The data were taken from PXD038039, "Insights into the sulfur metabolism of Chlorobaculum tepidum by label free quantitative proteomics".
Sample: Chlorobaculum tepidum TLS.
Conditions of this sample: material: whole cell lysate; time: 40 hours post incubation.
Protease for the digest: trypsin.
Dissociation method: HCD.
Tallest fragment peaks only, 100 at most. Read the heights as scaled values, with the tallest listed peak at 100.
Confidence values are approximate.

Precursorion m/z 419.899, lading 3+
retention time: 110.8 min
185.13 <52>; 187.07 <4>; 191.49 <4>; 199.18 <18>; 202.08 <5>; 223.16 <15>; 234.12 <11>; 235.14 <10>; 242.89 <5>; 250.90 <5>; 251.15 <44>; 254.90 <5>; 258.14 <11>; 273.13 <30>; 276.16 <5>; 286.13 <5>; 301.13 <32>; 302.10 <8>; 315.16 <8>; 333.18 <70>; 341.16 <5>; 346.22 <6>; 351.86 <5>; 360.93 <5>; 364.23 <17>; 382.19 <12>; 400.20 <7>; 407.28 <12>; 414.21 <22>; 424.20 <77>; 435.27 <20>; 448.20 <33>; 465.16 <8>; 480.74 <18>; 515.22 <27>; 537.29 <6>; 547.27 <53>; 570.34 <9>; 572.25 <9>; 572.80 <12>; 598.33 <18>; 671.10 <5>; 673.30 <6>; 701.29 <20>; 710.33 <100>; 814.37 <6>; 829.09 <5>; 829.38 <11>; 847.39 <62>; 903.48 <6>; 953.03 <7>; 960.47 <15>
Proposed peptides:
1) IALLHYVDGEK - 99%
Modified residues: none | Molecular formula: C58H92N14O17 | Share of listed intensity explained: 78% | Backbone bonds with an ion: 9 of 10 | Protein: Large ribosomal subunit protein uL2 (rplB, Q8KAH5) | Residues the ladder does not order: E10-K11
Interpreted peaks: 185.13: b2, 187.07: int GE, 223.16: int LH-CO, 251.15: int LH, 258.14: y2-H2O, 273.13: int HY-CO, 276.16: y2, 301.13: int HY, 302.10: int DGE, 315.16: y3-H2O, 333.18: y3, 364.23: int LLH, 400.20: int HYV, 414.21: int LHY, 424.20: y7²⁺, 435.27: int ALLH, 448.20: y4, 480.74: y8²⁺, 515.22: int HYVD, 537.29: y9²⁺, 547.27: y5, 572.80: y10²⁺, 710.33: y6, 829.38: y7-H2O, 847.39: y7, 960.47: y8